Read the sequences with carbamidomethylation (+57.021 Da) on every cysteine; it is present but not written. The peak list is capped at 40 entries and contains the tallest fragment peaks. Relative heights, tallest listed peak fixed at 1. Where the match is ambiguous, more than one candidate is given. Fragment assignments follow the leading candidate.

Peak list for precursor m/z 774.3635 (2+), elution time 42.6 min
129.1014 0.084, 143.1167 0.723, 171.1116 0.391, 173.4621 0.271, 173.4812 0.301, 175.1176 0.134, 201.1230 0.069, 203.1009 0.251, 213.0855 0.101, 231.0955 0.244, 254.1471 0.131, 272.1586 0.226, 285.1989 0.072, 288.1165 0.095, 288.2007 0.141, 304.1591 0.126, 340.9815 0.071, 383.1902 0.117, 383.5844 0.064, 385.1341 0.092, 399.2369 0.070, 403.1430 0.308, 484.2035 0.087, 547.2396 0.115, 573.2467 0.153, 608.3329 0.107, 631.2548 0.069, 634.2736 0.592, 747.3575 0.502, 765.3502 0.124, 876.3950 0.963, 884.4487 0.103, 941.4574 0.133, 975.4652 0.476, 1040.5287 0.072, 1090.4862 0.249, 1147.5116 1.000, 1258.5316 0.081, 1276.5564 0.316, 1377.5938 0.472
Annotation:
175.1176  y1
304.1591  y2
547.2396  y4
634.2736  y5
747.3575  y6
876.3950  y7
975.4652  y8
1090.4862  y9
1147.5116  y10
1276.5564  y11
1377.5938  y12
171.1116  b2
272.1586  b3
573.2467  b6
254.1471  b3-H2O
383.1902  b4-H2O
143.1167  a2
765.3502  precursor-H2O 2+
201.1230  internal VT
203.1009  internal TE-CO
213.0855  internal TE-H2O
231.0955  internal TE
288.1165  internal TEG
403.1430  internal TEGD
Best hit: AVTEGDVELSNEER
Match probability: 0.99
Chemical formula: C62H102N18O28
Bonds covered: 11 of 13
Neutral mass: 1546.712 Da

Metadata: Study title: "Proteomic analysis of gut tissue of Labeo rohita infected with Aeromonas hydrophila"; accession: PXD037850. Origin (species): Labeo rohita. Experimental condition: material: intestine tissue; treatment: vehicle (PBS injection); time: 48 hours post infection. Protease used: trypsin. The peptide ions were fragmented by HCD; the mass spectrometer was Orbitrap Fusion.